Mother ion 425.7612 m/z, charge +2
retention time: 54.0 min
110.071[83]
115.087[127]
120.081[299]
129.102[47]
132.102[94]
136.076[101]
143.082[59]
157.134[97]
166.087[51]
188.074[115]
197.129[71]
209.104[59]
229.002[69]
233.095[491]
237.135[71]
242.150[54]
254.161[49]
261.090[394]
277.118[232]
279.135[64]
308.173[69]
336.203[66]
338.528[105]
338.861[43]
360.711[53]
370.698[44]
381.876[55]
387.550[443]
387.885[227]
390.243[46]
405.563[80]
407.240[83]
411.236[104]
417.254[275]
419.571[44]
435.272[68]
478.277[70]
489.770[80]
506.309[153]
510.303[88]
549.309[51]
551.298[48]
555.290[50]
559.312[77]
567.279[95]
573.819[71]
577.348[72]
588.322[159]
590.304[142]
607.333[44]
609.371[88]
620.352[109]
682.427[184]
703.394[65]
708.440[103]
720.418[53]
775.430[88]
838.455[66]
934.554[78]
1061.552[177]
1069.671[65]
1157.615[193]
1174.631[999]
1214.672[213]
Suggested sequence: AAVVVHAAL, probability 90%
PTMs: none | Monoisotopic mass: 849.5072 Da | Backbone bonds with an ion: 7 of 8 | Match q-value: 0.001 | Protein: Tetratricopeptide repeat protein 17 (TTC17, Q96AE7) | Protein positions: 281-289 | Measured neutral mass: 849.508 Da | Order not fixed by the main ion series: none
Labelled peaks: 115.087 is a2 | 411.236 is y4 | 708.440 is y7 | 132.102 is y1 | 609.371 is y6 | 510.303 is y5 | 110.071 is immonium H | 577.348 is b6 | 143.082 is b2 | 242.150 is b3 | 390.243 is y8++

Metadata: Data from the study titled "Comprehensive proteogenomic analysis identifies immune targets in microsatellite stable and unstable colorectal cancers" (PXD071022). Taxonomy: Homo sapiens. The workflow contained no protease digestion step. Instrument of acquisition: Orbitrap Ascend.